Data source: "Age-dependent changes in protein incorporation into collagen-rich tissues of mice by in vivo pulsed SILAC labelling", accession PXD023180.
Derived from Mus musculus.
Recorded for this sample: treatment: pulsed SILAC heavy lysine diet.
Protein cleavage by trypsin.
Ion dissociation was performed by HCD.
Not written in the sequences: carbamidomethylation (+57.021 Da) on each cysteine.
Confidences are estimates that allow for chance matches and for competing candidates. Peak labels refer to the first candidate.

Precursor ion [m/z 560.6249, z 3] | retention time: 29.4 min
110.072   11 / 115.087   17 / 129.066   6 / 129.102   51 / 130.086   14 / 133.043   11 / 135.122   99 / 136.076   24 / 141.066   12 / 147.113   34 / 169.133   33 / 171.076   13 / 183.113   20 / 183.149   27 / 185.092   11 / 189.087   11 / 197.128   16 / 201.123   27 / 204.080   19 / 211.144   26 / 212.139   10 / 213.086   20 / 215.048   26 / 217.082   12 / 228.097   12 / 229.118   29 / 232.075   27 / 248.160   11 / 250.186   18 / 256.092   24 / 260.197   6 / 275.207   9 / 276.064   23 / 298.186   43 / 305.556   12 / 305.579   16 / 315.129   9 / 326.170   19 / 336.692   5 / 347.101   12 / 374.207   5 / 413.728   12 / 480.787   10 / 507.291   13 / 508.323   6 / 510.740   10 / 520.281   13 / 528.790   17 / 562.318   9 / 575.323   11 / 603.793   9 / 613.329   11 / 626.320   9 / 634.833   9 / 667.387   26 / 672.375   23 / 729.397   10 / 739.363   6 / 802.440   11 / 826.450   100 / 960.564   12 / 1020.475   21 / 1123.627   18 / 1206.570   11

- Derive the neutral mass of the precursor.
  That works out to 1678.853 Da: (m/z − 1.00728) × 3.

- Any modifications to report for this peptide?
  Yes. Present: a heavy SILAC label on K7 and a heavy SILAC label on K15.

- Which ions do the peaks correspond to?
  133.043 Imm-C(cam); 135.122 y1-H2O+; 136.076 Imm-Y; 204.080 a2+; 232.075 b2+; 250.186 y2+; 326.170 int(DPI); 336.692 y6++; 347.101 b3+; 374.207 int(PIY); 413.728 y8++; 480.787 y9++; 508.323 int(PIYK(+6.02)); 562.318 y10++; 575.323 y5+; 667.387 y12++; 672.375 y6+; 729.397 y7+; 826.450 y8+; 960.564 y9+; 1123.627 y10+

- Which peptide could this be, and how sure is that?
  ACDPIYK(+6.02)PGPPNNPK(+6.02), secure

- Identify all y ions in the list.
  y2, y5, y6, y7, y8, y9, y10 and y12.

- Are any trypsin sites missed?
  Missed cleavages: none.

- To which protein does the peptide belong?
  Titin (Ttn, A2ASS6), residues 24620 to 24634; number of other genes with the same peptide: 1.

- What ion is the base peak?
  m/z 826.450: y8+, the last 8 residues (PGPPNNPK), charge 1+.